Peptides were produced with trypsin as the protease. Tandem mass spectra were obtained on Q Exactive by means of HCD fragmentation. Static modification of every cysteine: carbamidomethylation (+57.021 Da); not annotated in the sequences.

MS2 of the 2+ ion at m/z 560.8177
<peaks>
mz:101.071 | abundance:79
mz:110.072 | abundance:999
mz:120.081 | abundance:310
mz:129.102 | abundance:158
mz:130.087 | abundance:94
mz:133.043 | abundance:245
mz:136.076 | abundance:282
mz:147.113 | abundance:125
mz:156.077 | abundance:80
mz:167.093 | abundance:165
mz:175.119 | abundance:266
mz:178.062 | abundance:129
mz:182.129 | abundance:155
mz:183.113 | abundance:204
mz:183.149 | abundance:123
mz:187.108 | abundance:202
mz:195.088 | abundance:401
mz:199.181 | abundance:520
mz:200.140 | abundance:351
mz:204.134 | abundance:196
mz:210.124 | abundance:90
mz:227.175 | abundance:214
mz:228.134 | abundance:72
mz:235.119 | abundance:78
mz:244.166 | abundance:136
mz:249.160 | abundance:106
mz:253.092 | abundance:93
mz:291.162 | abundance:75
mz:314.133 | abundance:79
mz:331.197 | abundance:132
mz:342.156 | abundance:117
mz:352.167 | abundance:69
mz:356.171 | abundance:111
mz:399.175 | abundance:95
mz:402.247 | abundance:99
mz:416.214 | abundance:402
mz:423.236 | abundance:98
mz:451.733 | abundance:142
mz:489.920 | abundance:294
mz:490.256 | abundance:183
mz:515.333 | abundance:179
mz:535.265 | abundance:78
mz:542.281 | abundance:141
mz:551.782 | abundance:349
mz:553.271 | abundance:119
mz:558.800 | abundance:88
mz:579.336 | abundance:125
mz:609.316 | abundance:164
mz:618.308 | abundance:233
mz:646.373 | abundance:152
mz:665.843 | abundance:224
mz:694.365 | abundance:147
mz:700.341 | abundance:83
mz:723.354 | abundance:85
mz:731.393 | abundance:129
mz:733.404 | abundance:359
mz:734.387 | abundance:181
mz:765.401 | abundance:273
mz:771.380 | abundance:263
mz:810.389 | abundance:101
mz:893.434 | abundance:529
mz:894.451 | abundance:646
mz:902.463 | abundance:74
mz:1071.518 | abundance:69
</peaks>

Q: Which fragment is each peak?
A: {"y1 +K": 147.113, "y2 +P": 244.166, "y3 +S": 331.197, "y6 +TAD": 618.308, "y7 +L": 731.393, "y8 +Y": 894.451, "b2 +LI": 227.175, "y1-H2O": 129.102, "y1-NH3": 130.087, "a2": 199.181, "immonium Y": 136.076}

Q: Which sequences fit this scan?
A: LIYLTADSPK [firm]
Looks chimeric with: GHFGPINSVAFHPDGK (3+, m/z 560.61): b2 195.088, y2 204.134, b3 342.156, b4 399.175, y4 416.214, y5 553.271, b6 609.316, y6 700.341, b7 723.354, y7 771.380, b8 810.389, y10 1071.518